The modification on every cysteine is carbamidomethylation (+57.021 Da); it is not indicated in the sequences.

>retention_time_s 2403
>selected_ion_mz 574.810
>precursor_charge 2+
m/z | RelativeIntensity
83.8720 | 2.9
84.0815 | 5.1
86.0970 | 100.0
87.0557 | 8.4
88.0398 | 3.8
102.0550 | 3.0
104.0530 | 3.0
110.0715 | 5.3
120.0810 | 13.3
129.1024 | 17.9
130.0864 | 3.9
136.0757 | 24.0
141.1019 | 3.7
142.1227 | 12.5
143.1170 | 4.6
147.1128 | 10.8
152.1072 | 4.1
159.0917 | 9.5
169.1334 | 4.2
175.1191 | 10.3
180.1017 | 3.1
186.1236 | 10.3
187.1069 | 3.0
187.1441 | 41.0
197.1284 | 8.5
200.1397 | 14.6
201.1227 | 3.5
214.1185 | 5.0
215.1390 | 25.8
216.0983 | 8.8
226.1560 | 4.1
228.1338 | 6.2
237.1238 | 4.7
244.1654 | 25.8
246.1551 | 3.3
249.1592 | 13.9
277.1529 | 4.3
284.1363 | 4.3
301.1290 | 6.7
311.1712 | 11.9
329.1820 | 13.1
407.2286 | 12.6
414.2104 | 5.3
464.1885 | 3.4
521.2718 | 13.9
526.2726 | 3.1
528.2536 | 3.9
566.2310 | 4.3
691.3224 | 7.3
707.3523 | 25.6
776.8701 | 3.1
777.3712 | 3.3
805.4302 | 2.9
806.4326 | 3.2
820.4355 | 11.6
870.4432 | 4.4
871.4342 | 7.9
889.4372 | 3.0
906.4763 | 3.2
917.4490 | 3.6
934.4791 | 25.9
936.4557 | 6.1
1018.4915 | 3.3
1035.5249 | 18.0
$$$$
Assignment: ITNLWNYPK (0.99)
Modifications: none
Calculated monoisotopic mass: 1147.6026 Da
Backbone bonds with an ion: 8 of 8
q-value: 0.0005
Species: Psylliodes chrysocephalus
Measured neutral mass: 1147.605 Da
Residues whose order the peaks leave open: none
Fragment ions: K-NH3 immonium (84.0815); L/I immonium (86.0970); N immonium (87.0557); y1-H2O (129.1024); y1-NH3 (130.0864); Y immonium (136.0757); y1 (147.1128); W immonium (159.0917); a2 (187.1441); b2-H2O (197.1284); internal-NL-CO (200.1397); b2 (215.1390); internal-TN (216.0983); y2-H2O (226.1560); internal-NL (228.1338); y2 (244.1654); internal-WN (301.1290); b3-H2O (311.1712); b3 (329.1820); y3 (407.2286); internal-NLW (414.2104); y4 (521.2718); internal-NLWN (528.2536); y5 (707.3523); y6 (820.4355); y7-NH3 (917.4490); y7 (934.4791); y8-NH3 (1018.4915); y8 (1035.5249)

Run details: This sample is of Psylliodes chrysocephalus origin. Sample conditions: material: whole body, adult females (pool of 4). The sample was digested using trypsin. Mass spectrometer Q Exactive, fragmentation HCD.